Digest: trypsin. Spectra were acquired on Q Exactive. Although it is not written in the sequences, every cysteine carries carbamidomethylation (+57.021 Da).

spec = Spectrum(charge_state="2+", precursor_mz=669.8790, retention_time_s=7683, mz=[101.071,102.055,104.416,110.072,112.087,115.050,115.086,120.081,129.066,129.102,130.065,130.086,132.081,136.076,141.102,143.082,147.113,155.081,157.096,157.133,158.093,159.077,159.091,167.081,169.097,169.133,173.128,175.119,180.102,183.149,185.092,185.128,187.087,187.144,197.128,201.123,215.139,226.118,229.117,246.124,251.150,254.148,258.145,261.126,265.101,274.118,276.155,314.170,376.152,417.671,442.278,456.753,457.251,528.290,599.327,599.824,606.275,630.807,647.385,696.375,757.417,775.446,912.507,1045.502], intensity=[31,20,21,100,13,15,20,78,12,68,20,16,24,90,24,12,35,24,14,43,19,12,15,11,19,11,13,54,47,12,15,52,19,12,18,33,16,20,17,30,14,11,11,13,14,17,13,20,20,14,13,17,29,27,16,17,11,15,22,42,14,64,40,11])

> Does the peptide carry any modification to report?
No reportable modification.

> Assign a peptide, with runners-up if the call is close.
{"ALELHGAPIYVR": "very high"}

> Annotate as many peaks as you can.
102.055 is immonium E; 110.072 is immonium H; 112.087 is immonium R-NH3; 136.076 is immonium Y; 157.133 is a2; 158.093 is y1-NH3; 175.119 is y1; 185.128 is b2; 226.118 is GAP internal; 314.170 is b3; 456.753 is y8^2; 647.385 is y5; 775.446 is y7; 912.507 is y8